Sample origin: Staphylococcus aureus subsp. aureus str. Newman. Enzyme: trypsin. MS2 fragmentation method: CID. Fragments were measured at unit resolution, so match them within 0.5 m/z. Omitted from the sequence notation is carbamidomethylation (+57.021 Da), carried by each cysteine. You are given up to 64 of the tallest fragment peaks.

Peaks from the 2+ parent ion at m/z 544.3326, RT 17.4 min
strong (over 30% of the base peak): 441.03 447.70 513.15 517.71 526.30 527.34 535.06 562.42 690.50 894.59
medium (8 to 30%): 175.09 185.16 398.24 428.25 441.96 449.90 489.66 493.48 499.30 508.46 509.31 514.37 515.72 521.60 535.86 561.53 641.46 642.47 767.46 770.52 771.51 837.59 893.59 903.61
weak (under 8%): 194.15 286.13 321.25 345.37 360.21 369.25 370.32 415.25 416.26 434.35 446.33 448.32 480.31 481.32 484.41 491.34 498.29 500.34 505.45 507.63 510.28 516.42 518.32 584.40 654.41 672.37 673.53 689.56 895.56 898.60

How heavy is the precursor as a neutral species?
1086.651 Da, calculated as (m/z − 1.00728) × 2.

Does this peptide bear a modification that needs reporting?
Yes. Modification entry: a heavy SILAC label on K2, a heavy SILAC label on K9 and a heavy SILAC label on R10.

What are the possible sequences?
GK[Label:13C(6)15N(2)]GFQGAIK[Label:13C(6)15N(2)]R[Label:13C(6)15N(4)] (99%)

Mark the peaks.
185.16 -> y1; 194.15 -> b2; 321.25 -> y2; 370.32 -> a4; 398.24 -> b4; 434.35 -> y3; 447.70 -> y8^2; 505.45 -> y4; 509.31 -> b5-NH3; 510.28 -> b5-NH3 13C; 526.30 -> b5; 535.06 -> p-H2O^2; 562.42 -> y5; 654.41 -> b7; 673.53 -> y6-NH3; 690.50 -> y6; 767.46 -> b8; 837.59 -> y7; 894.59 -> y8; 895.56 -> y8 13C; 903.61 -> b9

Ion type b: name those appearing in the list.
b2, b4, b5, b7, b8 and b9.

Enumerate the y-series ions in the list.
y1, y2, y3, y4, y5, y6, y7 and y8.